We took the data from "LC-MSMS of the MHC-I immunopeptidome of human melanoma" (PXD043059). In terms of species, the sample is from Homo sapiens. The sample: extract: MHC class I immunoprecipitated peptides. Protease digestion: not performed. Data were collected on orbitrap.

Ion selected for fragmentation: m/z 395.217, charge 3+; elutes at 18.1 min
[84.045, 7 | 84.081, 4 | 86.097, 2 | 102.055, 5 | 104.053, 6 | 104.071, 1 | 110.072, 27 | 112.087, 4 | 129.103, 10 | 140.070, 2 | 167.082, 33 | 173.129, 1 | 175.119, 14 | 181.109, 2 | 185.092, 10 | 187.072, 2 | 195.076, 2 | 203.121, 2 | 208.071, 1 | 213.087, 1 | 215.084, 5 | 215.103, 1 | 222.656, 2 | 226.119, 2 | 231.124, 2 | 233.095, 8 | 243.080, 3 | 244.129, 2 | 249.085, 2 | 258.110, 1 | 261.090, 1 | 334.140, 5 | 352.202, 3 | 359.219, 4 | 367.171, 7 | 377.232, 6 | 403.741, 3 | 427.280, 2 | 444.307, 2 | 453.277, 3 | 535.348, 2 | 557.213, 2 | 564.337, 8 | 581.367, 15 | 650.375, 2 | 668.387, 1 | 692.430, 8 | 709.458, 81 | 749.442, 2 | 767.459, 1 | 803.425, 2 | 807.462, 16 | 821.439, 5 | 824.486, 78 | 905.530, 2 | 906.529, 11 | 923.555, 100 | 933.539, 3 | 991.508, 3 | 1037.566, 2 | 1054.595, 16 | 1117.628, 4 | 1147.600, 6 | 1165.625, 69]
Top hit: EMVDKHIRR
Probability: 99%
Other contenders: n/a
Formula: C49H86N18O14S; Matched intensity: 69%; Precursor neutral mass: 1182.629 Da; Residues the ladder does not order: I7-R8
Matched peaks: y1 175.119, y3 444.307, y3(2+) 222.656, y4 581.367, y5 709.458, y6 824.486, y7 923.555, y8 1054.595, y8(3+) 352.202, b2 261.090, y3-NH3 427.280, y4-NH3 564.337, y5-NH3 692.430, y6-NH3 807.462, y6-H2O(2+) 403.741, y7-NH3 906.529, y7-H2O(2+) 453.277, y8-NH3 1037.566, b2-H2O 243.080, b8-H2O 991.508, a1 102.055, a2 233.095, int VD 215.103, int DK 244.129, int KHIR 535.348, imm. E-H2O 84.045, imm. K-NH3 84.081, imm. L/I 86.097, imm. M 104.053, imm. H 110.072, imm. R-NH3 112.087